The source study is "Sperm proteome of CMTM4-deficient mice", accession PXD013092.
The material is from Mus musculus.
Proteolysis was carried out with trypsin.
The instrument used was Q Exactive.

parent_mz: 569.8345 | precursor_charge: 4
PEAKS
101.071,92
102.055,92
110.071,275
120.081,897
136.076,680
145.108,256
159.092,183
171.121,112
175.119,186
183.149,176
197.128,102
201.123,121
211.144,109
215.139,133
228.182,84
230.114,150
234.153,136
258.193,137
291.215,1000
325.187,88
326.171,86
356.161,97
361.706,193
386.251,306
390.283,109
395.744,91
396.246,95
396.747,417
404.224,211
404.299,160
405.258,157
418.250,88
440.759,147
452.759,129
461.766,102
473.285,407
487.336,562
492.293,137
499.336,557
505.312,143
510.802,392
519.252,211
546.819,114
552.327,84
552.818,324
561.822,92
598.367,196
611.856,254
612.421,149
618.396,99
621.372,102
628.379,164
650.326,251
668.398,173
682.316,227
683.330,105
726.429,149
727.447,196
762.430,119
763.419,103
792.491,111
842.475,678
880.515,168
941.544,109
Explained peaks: 291.215 [y_1], 390.283 [y_2], 487.336 [y_3], 880.515 [y_6], 440.759 [y_6 2+], 611.856 [y_9 2+], 668.398 [y_10 2+], 258.193 [b_1], 386.251 [b_2], 499.336 [b_3], 612.421 [b_4], 727.447 [b_5], 842.475 [b_6], 941.544 [b_7], 598.367 [y_4-NH3], 726.429 [y_5-NH3], 552.818 [y_8-NH3 2+], 325.187 [internal QPV], 101.071 [Imm-Q], 110.071 [Imm-H], 145.108 [whole tag]
Putative peptide: [+144.1021]-LQLLDDVLTQLHQQPVK[+144.1021] (prob. 0.99)
Elemental formula: C97[13C]6H174N26[15N]2O29; Error: -2.4 ppm; Share of listed intensity explained: 43%; Bond coverage: 12 of 16; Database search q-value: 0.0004; Protein: Fibrous sheath-interacting protein 2 (Fsip2, A2ARZ3); Position in protein: 929-945; Specificity: one end was not made by the enzyme; Order not fixed by the main ion series: T9-L11, H12-Q14